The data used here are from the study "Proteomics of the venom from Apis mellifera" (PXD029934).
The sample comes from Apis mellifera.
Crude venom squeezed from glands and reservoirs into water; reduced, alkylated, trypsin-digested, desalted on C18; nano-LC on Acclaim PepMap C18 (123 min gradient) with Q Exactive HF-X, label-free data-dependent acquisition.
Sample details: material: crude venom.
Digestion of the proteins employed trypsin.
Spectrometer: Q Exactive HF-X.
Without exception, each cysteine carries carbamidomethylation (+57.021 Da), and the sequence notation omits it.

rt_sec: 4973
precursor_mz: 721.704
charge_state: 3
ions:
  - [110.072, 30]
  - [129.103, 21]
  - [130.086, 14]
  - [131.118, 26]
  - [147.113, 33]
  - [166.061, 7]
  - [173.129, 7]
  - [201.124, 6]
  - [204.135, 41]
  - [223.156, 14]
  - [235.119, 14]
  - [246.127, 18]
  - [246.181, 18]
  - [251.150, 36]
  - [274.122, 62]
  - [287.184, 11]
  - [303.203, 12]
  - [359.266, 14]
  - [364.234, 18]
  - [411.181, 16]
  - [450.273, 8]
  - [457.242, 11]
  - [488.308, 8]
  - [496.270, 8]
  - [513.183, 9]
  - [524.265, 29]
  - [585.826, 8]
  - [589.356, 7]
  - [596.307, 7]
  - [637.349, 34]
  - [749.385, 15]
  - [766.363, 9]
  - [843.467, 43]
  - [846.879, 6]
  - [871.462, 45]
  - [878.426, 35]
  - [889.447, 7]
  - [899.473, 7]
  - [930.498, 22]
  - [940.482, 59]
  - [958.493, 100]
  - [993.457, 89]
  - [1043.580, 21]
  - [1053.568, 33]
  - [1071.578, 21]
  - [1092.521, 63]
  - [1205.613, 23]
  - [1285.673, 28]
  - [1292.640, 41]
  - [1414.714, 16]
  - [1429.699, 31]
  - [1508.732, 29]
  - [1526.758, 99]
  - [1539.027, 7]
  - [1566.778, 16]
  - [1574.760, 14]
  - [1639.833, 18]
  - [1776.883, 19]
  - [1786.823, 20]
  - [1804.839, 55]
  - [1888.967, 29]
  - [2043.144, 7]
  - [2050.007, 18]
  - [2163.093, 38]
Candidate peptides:
- LCIHLPHSLVDECTELVK	almost certain, 99%
Modified residues: only the fixed ones | Matched intensity: 86% | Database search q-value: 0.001 | Protein: Prosaposin isoform X1 (408808, A0A7M7GQ60) | Residues: 571-588 | Organism: Apis mellifera
Peak labels: {"imm H": 110.072, "y1-H2O+": 129.103, "y1-NH3+": 130.086, "y1+": 147.113, "SL-CO internal": 173.129, "SL internal": 201.124, "IH-CO internal": 223.156, "PH internal": 235.119, "a2+": 246.127, "y2+": 246.181, "IH internal": 251.150, "b2+": 274.122, "y3+": 359.266, "IHL internal": 364.234, "CIH internal": 411.181, "y4+": 488.308, "a4+": 496.270, "b4+": 524.265, "b10++": 585.826, "y5+": 589.356, "b5+": 637.349, "y6+": 749.385, "a7+": 843.467, "b7+": 871.462, "y7+": 878.426, "a8+": 930.498, "b8-H2O+": 940.482, "b8+": 958.493, "y8+": 993.457, "a9+": 1043.580, "b9-H2O+": 1053.568, "b9+": 1071.578, "y9+": 1092.521, "y10+": 1205.613, "b11+": 1285.673, "y11+": 1292.640, "b12+": 1414.714, "y12+": 1429.699, "y13-H2O+": 1508.732, "y13+": 1526.758, "y14+": 1639.833, "y15+": 1776.883, "b15-H2O+": 1786.823, "b15+": 1804.839, "y17+": 2050.007, "precursor+": 2163.093}